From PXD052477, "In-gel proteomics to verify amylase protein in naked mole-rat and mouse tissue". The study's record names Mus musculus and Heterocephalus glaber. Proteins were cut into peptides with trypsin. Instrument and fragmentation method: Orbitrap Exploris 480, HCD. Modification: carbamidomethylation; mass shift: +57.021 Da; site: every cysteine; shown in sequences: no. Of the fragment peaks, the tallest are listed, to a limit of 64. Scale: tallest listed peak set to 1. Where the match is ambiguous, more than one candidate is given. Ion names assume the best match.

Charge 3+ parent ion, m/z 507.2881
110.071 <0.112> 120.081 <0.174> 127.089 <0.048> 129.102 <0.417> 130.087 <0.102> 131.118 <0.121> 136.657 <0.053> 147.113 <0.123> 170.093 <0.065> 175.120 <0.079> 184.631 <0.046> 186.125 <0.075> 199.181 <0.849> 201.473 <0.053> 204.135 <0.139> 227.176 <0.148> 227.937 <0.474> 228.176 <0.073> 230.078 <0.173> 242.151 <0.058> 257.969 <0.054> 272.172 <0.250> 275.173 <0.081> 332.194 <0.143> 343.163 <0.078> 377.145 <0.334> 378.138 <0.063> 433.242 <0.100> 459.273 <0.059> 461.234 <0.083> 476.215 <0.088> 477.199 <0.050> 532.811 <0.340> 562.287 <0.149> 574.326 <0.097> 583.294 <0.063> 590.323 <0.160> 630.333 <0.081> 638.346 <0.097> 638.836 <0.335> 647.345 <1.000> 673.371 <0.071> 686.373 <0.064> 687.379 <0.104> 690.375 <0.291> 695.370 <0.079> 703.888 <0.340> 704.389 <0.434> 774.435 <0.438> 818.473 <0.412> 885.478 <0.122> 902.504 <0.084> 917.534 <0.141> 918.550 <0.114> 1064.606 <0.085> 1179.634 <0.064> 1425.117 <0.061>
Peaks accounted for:
* 147.113 = y1+
* 204.135 = y2+
* 332.194 = y3+
* 433.242 = y4+
* 562.287 = y5+
* 690.375 = y6+
* 818.473 = y7+
* 917.534 = y8+
* 459.273 = y8++
* 1064.606 = y9+
* 532.811 = y9++
* 1179.634 = y10+
* 590.323 = y10++
* 647.345 = y11++
* 703.888 = y12++
* 227.176 = b2+
* 687.379 = b12++
* 129.102 = y1-H2O+
* 130.087 = y1-NH3+
* 186.125 = y2-H2O+
* 638.346 = y11-H2O++
* 638.836 = y11-NH3++
* 695.370 = y12-NH3++
* 199.181 = a2+
* 230.078 = int(ND)
* 343.163 = int(IND)
* 377.145 = int(NDF)
* 476.215 = int(NDFV)
* 120.081 = imm F
* 704.389 = y12++ 13C
Interpretation: LINDFVKKETQGK [high]
PTMs: none; Elemental formula: C68H114N18O21; Calculated monoisotopic mass: 1518.8406 Da; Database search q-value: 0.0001; Order not fixed by the main ion series: none